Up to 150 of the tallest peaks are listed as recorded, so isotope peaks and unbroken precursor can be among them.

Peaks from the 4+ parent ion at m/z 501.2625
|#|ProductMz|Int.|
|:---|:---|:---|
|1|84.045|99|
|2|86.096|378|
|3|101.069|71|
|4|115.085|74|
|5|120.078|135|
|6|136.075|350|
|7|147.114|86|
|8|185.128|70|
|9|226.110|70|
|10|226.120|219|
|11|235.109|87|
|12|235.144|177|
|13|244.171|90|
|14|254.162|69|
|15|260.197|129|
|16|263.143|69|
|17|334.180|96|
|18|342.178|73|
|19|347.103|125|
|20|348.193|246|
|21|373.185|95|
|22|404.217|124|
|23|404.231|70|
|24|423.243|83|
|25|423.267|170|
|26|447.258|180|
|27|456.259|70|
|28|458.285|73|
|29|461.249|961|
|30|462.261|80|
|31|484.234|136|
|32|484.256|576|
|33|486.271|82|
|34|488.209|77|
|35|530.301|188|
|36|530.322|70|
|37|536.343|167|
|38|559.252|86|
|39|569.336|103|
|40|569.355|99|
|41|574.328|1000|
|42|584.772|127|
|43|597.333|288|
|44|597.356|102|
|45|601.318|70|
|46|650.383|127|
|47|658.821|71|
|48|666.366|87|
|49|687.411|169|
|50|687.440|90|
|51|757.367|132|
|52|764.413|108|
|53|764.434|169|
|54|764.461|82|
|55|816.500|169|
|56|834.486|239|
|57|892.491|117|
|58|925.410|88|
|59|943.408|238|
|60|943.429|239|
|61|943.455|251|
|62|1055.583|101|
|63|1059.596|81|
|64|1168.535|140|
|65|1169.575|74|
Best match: RPTEIC[Carbamidomethyl]ADPQFIIGGATR (99%)
Modified residues: carbamidomethylation on C6
Chemical formula: C86H140N26O27S
Calculated monoisotopic mass: 2001.0102 Da
Backbone bonds with an ion: 10 of 17
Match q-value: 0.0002
Protein's organism: Homo sapiens
Observed mass: 2001.021 Da
Order taken from the database: R1-P2, T3-E4, A7-D8, P9-Q10, G15-R18
Peaks accounted for: {"84.045": "immonium E-H2O", "86.096": "immonium L/I", "101.069": "immonium Q", "120.078": "immonium F", "226.120": "internal-PQ", "254.162": "b2", "347.103": "internal-C[Carbamidomethyl]AD", "373.185": "internal-PQF", "404.231": "y4", "456.259": "a4", "461.249": "y5", "484.256": "b4", "486.271": "internal-PQFI", "530.301": "y10^2", "574.328": "y6", "584.772": "b10^2", "597.333": "b5", "687.411": "y7", "757.367": "b6", "834.486": "y8", "925.410": "b8-H2O", "943.429": "b8", "1059.596": "y10", "1168.535": "b10"}

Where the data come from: The sample was prepared from Homo sapiens. Sample conditions: strain: TIG-120; material: dermal fibroblast cells. Proteolytic enzyme: trypsin. MS/MS acquired on TripleTOF 5600.